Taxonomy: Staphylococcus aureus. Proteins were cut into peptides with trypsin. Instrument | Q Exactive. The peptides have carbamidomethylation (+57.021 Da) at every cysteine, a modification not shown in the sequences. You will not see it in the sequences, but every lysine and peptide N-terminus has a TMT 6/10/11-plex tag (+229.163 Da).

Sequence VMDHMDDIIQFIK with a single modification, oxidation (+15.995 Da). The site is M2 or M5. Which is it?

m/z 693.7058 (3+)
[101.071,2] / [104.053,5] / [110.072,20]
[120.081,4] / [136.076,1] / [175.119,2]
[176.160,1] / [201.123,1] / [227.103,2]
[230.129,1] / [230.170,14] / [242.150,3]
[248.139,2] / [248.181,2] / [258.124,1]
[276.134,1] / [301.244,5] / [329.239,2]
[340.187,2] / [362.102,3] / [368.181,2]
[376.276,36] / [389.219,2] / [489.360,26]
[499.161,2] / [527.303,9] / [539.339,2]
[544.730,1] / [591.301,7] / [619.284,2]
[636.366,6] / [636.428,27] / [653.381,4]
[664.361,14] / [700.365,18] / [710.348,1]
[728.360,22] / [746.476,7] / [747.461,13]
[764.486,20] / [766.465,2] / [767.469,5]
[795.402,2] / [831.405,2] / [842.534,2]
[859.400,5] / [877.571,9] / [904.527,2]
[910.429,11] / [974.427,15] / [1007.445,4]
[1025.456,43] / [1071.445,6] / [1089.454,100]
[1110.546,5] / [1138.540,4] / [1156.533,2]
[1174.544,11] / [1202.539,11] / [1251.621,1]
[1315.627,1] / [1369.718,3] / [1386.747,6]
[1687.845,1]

Take b3+ at 591.301 and b4+ at 728.360: this evidence fits M2 and not M5. The modification lies on M2, hence VM[Oxidation]DHMDDIIQFIK.

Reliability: 99%
Interpreted peaks:
- Imm-Q, 101.071
- Imm-M, 104.053
- Imm-H, 110.072
- Imm-F, 120.081
- cleaved tag, 230.170
- internal-IQ, 242.150
- internal-QF-CO, 248.139
- internal-QF, 276.134
- a1+, 301.244
- b1+, 329.239
- internal-MDD, 362.102
- y1+, 376.276
- internal-IQF, 389.219
- y2+, 489.360
- internal-DHMD, 499.161
- b3-CH4SO+, 527.303
- b3+, 591.301
- y3+, 636.428
- b4-CH4SO+, 664.361
- a4+, 700.365
- b4-H2O+, 710.348
- b4+, 728.360
- y4-H2O+, 746.476
- y4-NH3+, 747.461
- y4+, 764.486
- b5-CH4SO+, 795.402
- a5+, 831.405
- b5+, 859.400
- y5+, 877.571
- b6-CH4SO+, 910.429
- b6+, 974.427
- b7-CH4SO+, 1025.456
- b7-H2O+, 1071.445
- b7+, 1089.454
- b8-CH4SO+, 1138.540
- a8+, 1174.544
- b8+, 1202.539
- b9-CH4SO+, 1251.621
- b9+, 1315.627